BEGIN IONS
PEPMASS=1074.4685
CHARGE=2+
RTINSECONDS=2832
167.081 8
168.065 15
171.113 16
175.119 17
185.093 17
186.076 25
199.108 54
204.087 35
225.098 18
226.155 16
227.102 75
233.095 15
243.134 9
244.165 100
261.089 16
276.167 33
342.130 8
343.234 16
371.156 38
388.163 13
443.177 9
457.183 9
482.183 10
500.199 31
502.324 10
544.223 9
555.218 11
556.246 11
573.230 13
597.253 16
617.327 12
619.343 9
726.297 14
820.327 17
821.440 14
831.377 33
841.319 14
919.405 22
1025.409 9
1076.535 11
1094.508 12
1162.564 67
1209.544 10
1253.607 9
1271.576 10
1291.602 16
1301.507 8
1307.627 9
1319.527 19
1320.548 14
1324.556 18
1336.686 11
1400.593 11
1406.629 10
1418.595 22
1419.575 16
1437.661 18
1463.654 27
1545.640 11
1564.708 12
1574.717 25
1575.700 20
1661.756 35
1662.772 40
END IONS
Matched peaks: 244.17: y2; 343.23: y3; 619.34: y5; 821.44: y7; 1162.56: y10; 1291.60: y11; 1406.63: y12; 1463.65: y13; 1564.71: y14; 1661.76: y15; 831.38: y15^2; 261.09: b2; 226.16: y2-H2O; 233.10: a2; 342.13: int. DEP; 371.16: int. PTGD; 443.18: int. PEDT; 500.20: int. PTGDE; 544.22: int. PEDTT; 597.25: int. PEPTGD; 1662.77: y15+i
Putative IDs:
1. EMPEPTGDEPEDTTFEVPK: 0.99
Calculated monoisotopic mass: 2146.9252 Da
Share of listed intensity explained: 42%
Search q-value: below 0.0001
Precursor neutral mass: 2146.922 Da
Residues the ladder does not order: E1-M2, P3-E4, P10-D12, F15-E16, P18-K19

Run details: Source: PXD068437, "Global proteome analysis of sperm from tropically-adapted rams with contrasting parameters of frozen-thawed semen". Material from Ovis aries was analysed. Recorded for this sample: strain: hair sheep. Cleavage enzyme: trypsin. The instrument was Q Exactive Plus.